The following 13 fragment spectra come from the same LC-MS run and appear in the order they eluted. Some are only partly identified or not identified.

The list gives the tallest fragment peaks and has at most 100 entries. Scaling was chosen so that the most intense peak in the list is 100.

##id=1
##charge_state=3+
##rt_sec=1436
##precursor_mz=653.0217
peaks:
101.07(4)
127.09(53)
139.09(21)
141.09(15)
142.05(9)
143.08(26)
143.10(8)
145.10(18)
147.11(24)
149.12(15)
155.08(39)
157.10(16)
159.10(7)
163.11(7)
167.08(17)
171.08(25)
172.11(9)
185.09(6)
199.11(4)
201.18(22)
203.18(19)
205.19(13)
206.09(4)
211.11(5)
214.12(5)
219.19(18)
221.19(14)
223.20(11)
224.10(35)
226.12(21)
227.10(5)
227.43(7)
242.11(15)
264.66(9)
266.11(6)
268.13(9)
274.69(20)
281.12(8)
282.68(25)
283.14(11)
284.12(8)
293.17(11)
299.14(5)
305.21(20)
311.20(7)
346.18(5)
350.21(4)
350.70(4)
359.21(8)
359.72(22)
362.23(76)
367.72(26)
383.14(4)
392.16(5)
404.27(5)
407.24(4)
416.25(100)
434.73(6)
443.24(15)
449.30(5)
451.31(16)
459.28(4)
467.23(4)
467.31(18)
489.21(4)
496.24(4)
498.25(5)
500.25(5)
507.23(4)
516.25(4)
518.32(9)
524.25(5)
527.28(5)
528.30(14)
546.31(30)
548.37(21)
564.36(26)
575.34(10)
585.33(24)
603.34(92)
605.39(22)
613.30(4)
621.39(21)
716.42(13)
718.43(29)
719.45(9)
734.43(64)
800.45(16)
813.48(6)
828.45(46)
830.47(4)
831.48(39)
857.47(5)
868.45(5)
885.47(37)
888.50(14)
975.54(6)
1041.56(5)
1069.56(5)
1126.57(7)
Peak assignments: 101.07 immonium Q, 127.09 internal-GP-CO, 143.08 internal-P[+15.9949]G-CO, 155.08 internal-GP, 157.10 internal-PS-CO, 167.08 internal-PS-H2O, 171.08 internal-P[+15.9949]G, 185.09 internal-PS, 211.11 internal-PP[+15.9949], 224.10 internal-PSG-H2O, 226.12 internal-PQ, 242.11 internal-PSG, 268.13 internal-GPP[+15.9949], 282.68 y2++, 284.12 internal-P[+15.9949]GP[+15.9949], 299.14 internal-GPSG, 305.21 intact tag, 311.20 y3++, 359.21 y4-NH3++, 362.23 b1, 367.72 y4++, 416.25 y5++, 451.31 y1, 459.28 b2, 518.32 a3, 528.30 b3-H2O, 546.31 b3, 564.36 y2, 575.34 a4, 585.33 b4-H2O, 603.34 b4, 621.39 y3, 716.42 y4-H2O, 734.43 y4, 800.45 a6, 828.45 b6, 831.48 y5, 857.47 a7, 868.45 b7-NH3, 885.47 b7, 888.50 y6, 975.54 y7, 1041.56 a9, 1069.56 b9, 1126.57 b10
Suggested sequence: [+304.2054]-GPSGPQGPSGPP[+15.9949]GP[+15.9949]K[+304.2054] [medium, 70%]
Observed mass: 1956.043 Da

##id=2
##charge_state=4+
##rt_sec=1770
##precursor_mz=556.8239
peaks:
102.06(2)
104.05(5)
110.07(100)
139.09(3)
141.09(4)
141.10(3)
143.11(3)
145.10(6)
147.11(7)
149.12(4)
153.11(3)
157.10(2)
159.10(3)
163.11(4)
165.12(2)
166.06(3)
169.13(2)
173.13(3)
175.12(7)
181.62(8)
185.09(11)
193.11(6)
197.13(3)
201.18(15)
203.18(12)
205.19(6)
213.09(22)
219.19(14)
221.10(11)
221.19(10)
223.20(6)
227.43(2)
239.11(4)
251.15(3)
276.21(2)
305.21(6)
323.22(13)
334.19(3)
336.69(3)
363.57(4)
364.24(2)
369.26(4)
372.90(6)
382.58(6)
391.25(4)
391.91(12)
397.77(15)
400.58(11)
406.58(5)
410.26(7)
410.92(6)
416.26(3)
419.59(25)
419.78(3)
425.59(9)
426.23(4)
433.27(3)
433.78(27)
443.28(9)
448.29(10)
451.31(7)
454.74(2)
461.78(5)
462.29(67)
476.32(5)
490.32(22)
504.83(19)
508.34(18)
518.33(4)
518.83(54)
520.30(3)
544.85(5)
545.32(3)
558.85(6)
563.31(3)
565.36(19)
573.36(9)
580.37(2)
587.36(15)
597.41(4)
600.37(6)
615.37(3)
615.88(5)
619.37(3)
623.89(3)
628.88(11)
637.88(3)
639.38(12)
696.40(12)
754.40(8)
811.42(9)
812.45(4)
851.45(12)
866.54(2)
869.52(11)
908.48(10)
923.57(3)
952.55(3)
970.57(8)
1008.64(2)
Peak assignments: 104.05 immonium M, 110.07 immonium H, 305.21 intact tag, 369.26 b1++, 391.91 b4+++, 425.59 b5+++, 426.23 y5++, 451.31 y1, 462.29 b2++, 508.34 y2, 518.83 b3++, 587.36 b4++, 628.88 b5-H2O++, 637.88 b5++, 639.38 y3, 754.40 y4, 851.45 y5, 923.57 b2
Suggested sequence: [+304.2054]-K[+304.2054]E[+57.0215]IHTVPDMGK[+304.2054] [low, 45%]; or [+304.2054]-K[+304.2054]EIH[+57.0215]TVPDMGK[+304.2054] [very low, 25%]
Observed mass: 2223.266 Da

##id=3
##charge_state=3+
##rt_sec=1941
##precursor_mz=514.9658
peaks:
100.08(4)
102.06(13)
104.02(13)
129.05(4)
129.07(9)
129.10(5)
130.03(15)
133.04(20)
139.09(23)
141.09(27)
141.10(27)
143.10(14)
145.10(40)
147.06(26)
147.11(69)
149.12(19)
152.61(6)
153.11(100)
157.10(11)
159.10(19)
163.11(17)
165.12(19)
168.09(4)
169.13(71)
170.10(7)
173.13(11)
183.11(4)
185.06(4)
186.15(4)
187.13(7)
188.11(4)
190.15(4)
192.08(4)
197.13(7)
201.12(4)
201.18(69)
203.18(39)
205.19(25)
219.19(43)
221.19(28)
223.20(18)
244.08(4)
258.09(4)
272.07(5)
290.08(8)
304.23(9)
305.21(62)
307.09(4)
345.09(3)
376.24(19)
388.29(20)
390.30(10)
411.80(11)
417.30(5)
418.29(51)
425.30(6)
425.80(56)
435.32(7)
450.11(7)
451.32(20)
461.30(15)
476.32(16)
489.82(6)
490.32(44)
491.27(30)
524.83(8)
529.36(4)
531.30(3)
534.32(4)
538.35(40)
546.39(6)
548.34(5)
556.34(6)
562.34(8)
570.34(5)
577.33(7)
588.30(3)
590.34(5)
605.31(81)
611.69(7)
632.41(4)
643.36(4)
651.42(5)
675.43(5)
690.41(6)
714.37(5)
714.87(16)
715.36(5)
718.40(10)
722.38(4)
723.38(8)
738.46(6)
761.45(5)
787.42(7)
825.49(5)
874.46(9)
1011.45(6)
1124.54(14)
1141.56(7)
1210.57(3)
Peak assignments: 305.21 intact tag, 376.24 b1, 451.32 y1, 491.27 b2, 538.35 y2, 605.31 b3, 651.42 y3, 690.41 a4, 718.40 b4, 738.46 y4, 787.42 b5-H2O, 825.49 y5, 874.46 b6-H2O
Suggested sequence: [+304.2054]-AN[+0.9840]NLSSLSK[+304.2054] [fairly high, 90%]
Calculated mass: 1541.8874 Da; Precursor mass error: -7.7 ppm; Source protein: Vesicle-trafficking protein SEC22b (SEC22B, A0A8C2NFH2); Residues: 170-178; Protein's organism: Capra hircus; Observed mass: 1541.876 Da; Stretches of unproven order: none

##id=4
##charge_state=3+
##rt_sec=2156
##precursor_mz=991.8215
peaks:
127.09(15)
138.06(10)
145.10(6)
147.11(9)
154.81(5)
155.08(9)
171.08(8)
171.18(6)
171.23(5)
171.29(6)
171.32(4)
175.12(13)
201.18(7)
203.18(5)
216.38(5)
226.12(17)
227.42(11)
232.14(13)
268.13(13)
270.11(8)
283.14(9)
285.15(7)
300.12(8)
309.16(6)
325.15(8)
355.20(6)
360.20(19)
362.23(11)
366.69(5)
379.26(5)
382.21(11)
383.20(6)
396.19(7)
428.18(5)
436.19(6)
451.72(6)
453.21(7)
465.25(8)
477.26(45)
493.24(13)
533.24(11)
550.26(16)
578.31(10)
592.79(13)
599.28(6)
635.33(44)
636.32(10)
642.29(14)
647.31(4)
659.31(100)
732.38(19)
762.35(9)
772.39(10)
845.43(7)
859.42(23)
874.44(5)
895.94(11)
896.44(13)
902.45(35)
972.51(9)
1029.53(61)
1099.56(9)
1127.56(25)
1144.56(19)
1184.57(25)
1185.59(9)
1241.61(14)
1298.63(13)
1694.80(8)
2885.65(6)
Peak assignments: 127.09 internal-GP-CO, 155.08 internal-GP, 171.08 internal-P[+15.9949]G, 175.12 y1, 226.12 internal-PQ, 232.14 y2, 268.13 internal-GPP[+15.9949], 283.14 internal-GPQ, 285.15 internal-NGL, 300.12 internal-P[+15.9949]GE, 360.20 y3, 362.23 b1, 382.21 internal-PNGL, 396.19 internal-P[+15.9949]GPQ, 477.26 b2, 493.24 internal-PP[+15.9949]GPQ, 550.26 internal-PP[+15.9949]GPQG, 578.31 b3, 635.33 b4, 642.29 y6-NH3, 659.31 y6, 732.38 b5, 772.39 y7, 845.43 b6, 859.42 y8, 902.45 b7, 972.51 y9, 1029.53 y10, 1127.56 b9, 1184.57 b10
Suggested sequence: [+304.2054]-GDTGPP[+15.9949]GPQGPP[+15.9949]GPQGPNGLSIP[+15.9949]GEQGR [low, 60%]
Observed mass: 2972.443 Da

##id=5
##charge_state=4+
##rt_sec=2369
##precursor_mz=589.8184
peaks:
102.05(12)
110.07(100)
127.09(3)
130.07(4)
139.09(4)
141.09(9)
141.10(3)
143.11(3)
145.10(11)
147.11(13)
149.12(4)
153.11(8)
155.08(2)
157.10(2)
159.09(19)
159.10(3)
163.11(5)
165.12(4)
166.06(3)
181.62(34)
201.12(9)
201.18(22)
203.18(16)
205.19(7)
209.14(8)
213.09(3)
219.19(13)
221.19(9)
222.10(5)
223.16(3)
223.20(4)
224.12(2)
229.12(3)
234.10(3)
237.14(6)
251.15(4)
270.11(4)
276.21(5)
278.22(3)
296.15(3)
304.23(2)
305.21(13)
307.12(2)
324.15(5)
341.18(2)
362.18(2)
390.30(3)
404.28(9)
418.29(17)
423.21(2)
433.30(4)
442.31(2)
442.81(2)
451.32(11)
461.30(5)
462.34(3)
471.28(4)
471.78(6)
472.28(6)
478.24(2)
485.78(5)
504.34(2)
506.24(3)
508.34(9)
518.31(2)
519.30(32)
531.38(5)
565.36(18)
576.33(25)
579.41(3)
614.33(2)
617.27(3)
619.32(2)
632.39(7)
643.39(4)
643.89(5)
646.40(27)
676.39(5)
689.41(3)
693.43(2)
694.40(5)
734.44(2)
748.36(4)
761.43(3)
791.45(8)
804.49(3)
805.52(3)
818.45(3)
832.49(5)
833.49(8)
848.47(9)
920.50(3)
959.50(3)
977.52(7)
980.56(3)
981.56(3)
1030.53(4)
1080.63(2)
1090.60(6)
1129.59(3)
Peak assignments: 102.05 immonium E, 110.07 immonium H, 270.11 internal-GPD, 404.28 b1, 433.30 y1-H2O, 451.32 y1, 508.34 y2, 519.30 b2, 614.33 y8++, 632.39 b3, 676.39 y3-H2O, 694.40 y3, 761.43 b4, 791.45 y4, 818.45 b5, 848.47 y5, 959.50 y6-H2O, 977.52 y6, 1030.53 b7, 1090.60 y7, 1129.59 b8
Suggested sequence: [+304.2054]-VDIEGPDVHLEGPE[+57.0215]GK[+304.2054] [medium, 70%]
Observed mass: 2355.244 Da

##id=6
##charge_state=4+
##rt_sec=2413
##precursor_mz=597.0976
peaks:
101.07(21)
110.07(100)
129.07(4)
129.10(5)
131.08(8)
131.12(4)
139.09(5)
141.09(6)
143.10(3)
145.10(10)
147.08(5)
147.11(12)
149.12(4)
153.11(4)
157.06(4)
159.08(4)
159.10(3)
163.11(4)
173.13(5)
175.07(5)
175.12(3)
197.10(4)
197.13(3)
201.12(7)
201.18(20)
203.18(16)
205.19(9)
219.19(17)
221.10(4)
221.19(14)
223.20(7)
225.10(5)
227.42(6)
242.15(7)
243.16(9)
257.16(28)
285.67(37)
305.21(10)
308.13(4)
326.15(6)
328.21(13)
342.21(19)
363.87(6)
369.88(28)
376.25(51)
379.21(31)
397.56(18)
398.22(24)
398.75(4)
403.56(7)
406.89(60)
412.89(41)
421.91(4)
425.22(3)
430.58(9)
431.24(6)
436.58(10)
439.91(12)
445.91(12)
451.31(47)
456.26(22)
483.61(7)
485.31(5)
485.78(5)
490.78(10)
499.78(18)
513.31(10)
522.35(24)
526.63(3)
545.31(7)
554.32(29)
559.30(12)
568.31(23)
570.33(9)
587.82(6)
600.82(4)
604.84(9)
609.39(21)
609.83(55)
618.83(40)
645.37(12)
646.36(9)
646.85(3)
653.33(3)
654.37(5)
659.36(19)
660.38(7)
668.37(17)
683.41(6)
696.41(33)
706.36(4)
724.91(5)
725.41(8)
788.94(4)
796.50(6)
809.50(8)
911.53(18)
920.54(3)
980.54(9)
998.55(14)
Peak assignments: 101.07 immonium Q, 110.07 immonium H, 131.08 internal-SA-CO, 147.08 internal-SS-CO, 157.06 internal-SS-H2O, 159.08 internal-SA, 173.13 internal-TV-CO, 175.07 internal-SS, 197.10 internal-SH-CO, 201.12 internal-TV, 225.10 internal-SH, 242.15 internal-LQ, 257.16 b2++, 285.67 b3++, 308.13 internal-SHT-H2O, 326.15 internal-SHT, 342.21 b4++, 376.25 b1, 379.21 b8+++, 398.75 b5++, 412.89 b9+++, 445.91 b10+++, 451.31 y1, 456.26 b6++, 483.61 b11+++, 485.31 a2, 490.78 b7-H2O++, 499.78 b7++, 513.31 b2, 522.35 y2, 559.30 b8-H2O++, 568.31 b8++, 570.33 b3, 609.39 y3, 609.83 b9-H2O++, 618.83 b9++, 659.36 b10-H2O++, 668.37 b10++, 683.41 b4, 696.41 y4, 724.91 b11++, 725.41 b11++ 13C, 788.94 b12++, 796.50 b5, 809.50 y5, 911.53 b6, 920.54 y6-NH3, 980.54 b7-H2O, 998.55 b7
Suggested sequence: [+304.2054]-AHGLLDSHTVLQISSAK[+304.2054] [high, 99%]
Calculated mass: 2384.3637 Da; Precursor mass error: -1.0 ppm; Source protein: Basement membrane-specific heparan sulfate proteoglycan core protein (HSPG2, A0A452EN03); Residues: 3121-3137; Protein's organism: Capra hircus; Observed mass: 2384.361 Da; Stretches of unproven order: none

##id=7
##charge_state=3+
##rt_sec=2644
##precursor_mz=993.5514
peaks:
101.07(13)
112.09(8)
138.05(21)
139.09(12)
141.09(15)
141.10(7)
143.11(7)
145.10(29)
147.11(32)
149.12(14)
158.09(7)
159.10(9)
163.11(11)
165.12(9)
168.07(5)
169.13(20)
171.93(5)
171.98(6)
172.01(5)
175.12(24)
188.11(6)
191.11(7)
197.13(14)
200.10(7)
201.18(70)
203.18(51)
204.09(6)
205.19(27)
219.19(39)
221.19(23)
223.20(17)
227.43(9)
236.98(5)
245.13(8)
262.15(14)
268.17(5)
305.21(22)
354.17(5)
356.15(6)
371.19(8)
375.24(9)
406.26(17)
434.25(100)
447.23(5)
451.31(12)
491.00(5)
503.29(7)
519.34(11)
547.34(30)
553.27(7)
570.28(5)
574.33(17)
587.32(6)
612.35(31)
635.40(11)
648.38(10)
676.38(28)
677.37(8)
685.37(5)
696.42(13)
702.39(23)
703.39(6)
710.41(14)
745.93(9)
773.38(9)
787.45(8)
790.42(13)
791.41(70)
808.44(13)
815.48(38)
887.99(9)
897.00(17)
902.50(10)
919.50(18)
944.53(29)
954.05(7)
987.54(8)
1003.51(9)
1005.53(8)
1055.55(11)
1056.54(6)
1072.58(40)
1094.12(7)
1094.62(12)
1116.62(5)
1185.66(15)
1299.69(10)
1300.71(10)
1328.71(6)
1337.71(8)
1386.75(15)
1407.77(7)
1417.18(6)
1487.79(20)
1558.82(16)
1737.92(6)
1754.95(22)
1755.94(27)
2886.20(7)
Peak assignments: 101.07 immonium Q, 112.09 immonium R-NH3, 158.09 y1-NH3, 169.13 internal-PV-CO, 175.12 y1, 197.13 internal-PV, 200.10 internal-QA, 245.13 y2-NH3, 262.15 y2, 268.17 internal-PVA, 371.19 internal-IQE, 375.24 y3, 406.26 a1, 434.25 b1, 503.29 y4, 519.34 a2, 547.34 b2, 574.33 y5, 612.35 b5++, 648.38 a3, 676.38 b3, 677.37 internal-EDK[+304.2054], 685.37 y6-NH3, 702.39 y6, 710.41 b7++, 745.93 b8++, 773.38 b4-H2O, 787.45 b9-H2O++, 791.41 b4, 815.48 y7, 887.99 b11-H2O++, 897.00 b11++, 944.53 y8, 987.54 prec-NH3+++, 1055.55 y9-NH3, 1072.58 y9, 1094.12 y17++, 1094.62 y17++ 13C, 1185.66 y10, 1299.69 y11, 1386.75 y12, 1487.79 y13, 1558.82 y14, 1737.92 y16-NH3, 1754.95 y16, 1755.94 y16 13C
Suggested sequence: [+304.2054]-EIEDK[+304.2054]PVATSNIQELQAQISR isolated at M+1 [high, 99%]
Calculated mass: 2976.6341 Da; Source protein: Nesprin-1 (SYNE1, A0A452EW00); Residues: 5765-5785; Protein's organism: Capra hircus; Observed mass: 2977.632 Da (M+1 peak); Stretches of unproven order: P6-V7

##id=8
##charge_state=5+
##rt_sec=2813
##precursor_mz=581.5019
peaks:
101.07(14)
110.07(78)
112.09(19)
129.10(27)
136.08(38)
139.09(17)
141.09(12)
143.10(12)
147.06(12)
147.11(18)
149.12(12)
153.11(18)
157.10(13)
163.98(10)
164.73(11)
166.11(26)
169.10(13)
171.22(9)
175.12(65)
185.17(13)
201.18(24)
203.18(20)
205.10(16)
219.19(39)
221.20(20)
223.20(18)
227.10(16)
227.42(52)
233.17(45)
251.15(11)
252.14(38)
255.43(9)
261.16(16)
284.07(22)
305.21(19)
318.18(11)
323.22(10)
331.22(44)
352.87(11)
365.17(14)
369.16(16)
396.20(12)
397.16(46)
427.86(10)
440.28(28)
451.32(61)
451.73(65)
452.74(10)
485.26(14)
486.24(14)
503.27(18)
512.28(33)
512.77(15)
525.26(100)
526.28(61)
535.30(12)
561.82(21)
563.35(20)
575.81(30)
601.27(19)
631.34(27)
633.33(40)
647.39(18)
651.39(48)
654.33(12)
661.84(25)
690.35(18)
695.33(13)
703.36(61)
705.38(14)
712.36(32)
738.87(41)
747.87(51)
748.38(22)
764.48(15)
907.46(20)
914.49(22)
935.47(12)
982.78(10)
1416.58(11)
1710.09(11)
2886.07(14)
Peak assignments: 101.07 immonium Q, 110.07 immonium H, 112.09 immonium R-NH3, 129.10 internal-GV-CO, 136.08 immonium Y, 157.10 internal-GV, 166.11 y2++, 175.12 y1, 205.10 internal-FG, 252.14 y4++, 305.21 intact tag, 318.18 internal-AFV, 331.22 y2, 365.17 y6-NH3++, 451.73 y8++, 485.26 y4-H2O, 486.24 y4-NH3, 503.27 y4, 525.26 y9++, 526.28 b6++, 575.81 b7++, 601.27 y5-NH3, 631.34 y11++, 633.33 b8++, 661.84 b9++, 703.36 b10-H2O++, 712.36 b10++, 738.87 b11-H2O++, 914.49 b5
Suggested sequence: [+304.2054]-FLYGEHVDGTAFVIFGVQDGDRR isolated at M+1 [high, 99%]
Calculated mass: 2901.4716 Da; Observed mass: 2902.473 Da (M+1 peak); Stretches of unproven order: F1-E5, A11-F12, V13-I14, G16-D19, G20-D21

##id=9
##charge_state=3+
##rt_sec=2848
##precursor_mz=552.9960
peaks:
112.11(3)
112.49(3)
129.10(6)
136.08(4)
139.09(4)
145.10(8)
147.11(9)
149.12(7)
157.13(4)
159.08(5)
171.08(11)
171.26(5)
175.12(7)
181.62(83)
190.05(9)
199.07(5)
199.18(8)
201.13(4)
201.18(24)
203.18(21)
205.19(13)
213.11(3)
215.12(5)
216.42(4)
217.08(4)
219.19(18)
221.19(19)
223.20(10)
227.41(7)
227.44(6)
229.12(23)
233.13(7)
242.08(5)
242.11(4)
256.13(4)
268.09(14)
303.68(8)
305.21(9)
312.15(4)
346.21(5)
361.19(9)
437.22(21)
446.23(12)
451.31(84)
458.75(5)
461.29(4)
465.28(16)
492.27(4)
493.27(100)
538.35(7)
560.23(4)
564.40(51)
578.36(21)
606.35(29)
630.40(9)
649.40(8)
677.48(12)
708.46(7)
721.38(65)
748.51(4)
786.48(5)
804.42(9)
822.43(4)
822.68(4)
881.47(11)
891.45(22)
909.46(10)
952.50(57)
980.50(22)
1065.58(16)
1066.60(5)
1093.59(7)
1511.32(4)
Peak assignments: 159.08 internal-SA, 199.07 internal-DT-H2O, 217.08 internal-DT, 229.12 internal-LD, 305.21 intact tag, 451.31 y1, 465.28 a1, 493.27 b1, 564.40 y2, 578.36 a2, 606.35 b2, 677.48 y3, 721.38 b3, 748.51 y4, 804.42 b4-H2O, 822.43 b4, 881.47 a5, 891.45 b5-H2O, 909.46 b5, 952.50 a6, 980.50 b6
Suggested sequence: [+304.2054]-M[+57.0215]LDTSALLK[+304.2054] [fairly high, 90%]
Calculated mass: 1655.9742 Da; Precursor mass error: -4.8 ppm; Observed mass: 1655.966 Da; Stretches of unproven order: none

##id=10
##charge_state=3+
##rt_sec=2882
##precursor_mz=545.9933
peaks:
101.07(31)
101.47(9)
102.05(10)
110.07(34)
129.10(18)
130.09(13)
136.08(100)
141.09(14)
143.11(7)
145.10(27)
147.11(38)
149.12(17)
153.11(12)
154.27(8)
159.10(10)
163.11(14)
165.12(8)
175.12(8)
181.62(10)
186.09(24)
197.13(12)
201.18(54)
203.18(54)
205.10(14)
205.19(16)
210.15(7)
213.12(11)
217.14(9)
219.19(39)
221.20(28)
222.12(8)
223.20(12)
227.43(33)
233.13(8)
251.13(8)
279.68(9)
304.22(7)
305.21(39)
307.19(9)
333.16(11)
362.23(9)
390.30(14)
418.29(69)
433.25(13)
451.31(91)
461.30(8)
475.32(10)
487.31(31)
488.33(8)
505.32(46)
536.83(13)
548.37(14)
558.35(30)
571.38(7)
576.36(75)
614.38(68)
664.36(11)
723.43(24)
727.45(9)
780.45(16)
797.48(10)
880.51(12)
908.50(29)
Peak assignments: 101.07 immonium Q, 136.08 immonium Y, 186.09 internal-GQ, 305.21 intact tag, 390.30 a1, 418.29 b1, 451.31 y1, 487.31 b2-H2O, 505.32 b2, 548.37 a3, 558.35 b3-H2O, 576.36 b3, 614.38 y2, 723.43 b4, 780.45 b5, 880.51 a6, 908.50 b6
Suggested sequence: [+304.2054]-LSAFGQIYK[+304.2054] isolated at M+1 [high, 99%]
Calculated mass: 1633.9653 Da; Observed mass: 1634.958 Da (M+1 peak); Stretches of unproven order: none

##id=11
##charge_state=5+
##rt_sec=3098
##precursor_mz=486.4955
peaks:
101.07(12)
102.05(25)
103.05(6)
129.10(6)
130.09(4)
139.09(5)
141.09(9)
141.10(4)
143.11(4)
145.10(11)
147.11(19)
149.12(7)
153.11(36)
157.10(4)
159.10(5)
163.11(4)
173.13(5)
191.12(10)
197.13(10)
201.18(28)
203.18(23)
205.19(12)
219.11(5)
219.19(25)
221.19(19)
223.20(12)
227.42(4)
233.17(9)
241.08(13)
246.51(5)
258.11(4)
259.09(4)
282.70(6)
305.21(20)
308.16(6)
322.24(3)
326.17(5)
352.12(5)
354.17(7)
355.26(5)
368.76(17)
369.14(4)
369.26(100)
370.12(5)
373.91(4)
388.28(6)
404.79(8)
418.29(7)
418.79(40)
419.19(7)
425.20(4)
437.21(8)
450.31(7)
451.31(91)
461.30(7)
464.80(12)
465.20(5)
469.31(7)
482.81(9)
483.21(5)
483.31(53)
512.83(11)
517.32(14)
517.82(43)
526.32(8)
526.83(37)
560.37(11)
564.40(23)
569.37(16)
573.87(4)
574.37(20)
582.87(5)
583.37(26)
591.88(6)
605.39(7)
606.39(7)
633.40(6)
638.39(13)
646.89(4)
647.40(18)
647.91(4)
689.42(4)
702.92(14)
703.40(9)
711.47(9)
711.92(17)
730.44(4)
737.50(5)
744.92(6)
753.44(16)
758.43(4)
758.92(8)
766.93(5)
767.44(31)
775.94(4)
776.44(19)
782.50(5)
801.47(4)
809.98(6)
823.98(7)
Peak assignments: none made
Suggested sequence: no reliable match
Observed mass: 2427.441 Da

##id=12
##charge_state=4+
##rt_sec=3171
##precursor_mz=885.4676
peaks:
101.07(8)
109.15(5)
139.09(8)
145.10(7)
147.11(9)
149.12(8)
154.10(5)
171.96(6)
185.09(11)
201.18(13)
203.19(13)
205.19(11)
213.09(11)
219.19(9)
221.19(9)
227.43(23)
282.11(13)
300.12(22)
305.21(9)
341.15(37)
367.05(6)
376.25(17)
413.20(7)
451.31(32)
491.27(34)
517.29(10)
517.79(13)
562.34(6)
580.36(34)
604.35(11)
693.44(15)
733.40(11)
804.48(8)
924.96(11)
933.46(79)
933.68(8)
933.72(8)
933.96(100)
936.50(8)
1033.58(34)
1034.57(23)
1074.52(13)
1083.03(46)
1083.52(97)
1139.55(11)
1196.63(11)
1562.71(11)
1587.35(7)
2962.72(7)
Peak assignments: 101.07 immonium Q, 282.11 internal-SDP-H2O, 300.12 internal-SDP, 341.15 internal-PDQ, 376.25 b1, 413.20 internal-LSDP, 451.31 y1, 491.27 b2, 517.29 y6++, 517.79 y6++ 13C, 580.36 y2, 604.35 b3, 693.44 y3, 733.40 b4, 804.48 y4-NH3, 924.96 b14-NH3++, 933.46 b14++, 933.96 b14++ 13C, 1033.58 y6, 1074.52 b17-NH3++, 1083.03 b17++, 1139.55 b18++
Suggested sequence: [+304.2054]-ADLESESFRPNLSDPSDLLLPDQIEK[+304.2054] isolated at M+2 [fairly high, 90%]
Calculated mass: 3535.8507 Da; Observed mass: 3537.841 Da (M+2 peak); Stretches of unproven order: S5-D14, P15-D17, P21-Q23

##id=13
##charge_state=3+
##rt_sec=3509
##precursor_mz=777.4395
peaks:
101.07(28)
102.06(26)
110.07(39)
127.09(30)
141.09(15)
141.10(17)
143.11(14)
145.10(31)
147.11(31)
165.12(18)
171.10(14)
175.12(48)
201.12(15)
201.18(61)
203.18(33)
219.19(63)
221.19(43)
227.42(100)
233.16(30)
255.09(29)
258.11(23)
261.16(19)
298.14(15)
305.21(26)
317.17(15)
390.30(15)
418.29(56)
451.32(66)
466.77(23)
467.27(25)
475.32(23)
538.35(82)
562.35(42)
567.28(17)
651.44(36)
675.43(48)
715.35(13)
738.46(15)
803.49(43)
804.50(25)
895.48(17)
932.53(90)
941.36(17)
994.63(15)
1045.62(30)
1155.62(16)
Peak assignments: 101.07 immonium Q, 102.06 immonium E, 305.21 intact tag, 390.30 a1, 418.29 b1, 451.32 y1, 475.32 b2, 538.35 y2, 562.35 b3, 675.43 b4, 738.46 y4, 803.49 b5, 932.53 b6, 1045.62 b7
Suggested sequence: [+304.2054]-LGSLQELFLDGN[+0.9840]SISK[+304.2054] [low, 45%]; or [+304.2054]-LGSLQELFLDGNSISK[+304.2054] isolated at M+1 [low, 40%]
Observed mass: 2329.297 Da

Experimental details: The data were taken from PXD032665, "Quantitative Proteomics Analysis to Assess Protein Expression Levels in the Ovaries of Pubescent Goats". This one is from Capra hircus. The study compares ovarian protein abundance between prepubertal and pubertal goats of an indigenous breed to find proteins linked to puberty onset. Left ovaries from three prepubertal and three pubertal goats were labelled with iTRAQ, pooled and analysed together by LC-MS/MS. Experimental condition: strain: Anhui white goat; material: ovary; itraq mix: prepubertal and pubertal ovaries. Proteolysis: trypsin. The instrument was Q Exactive HF.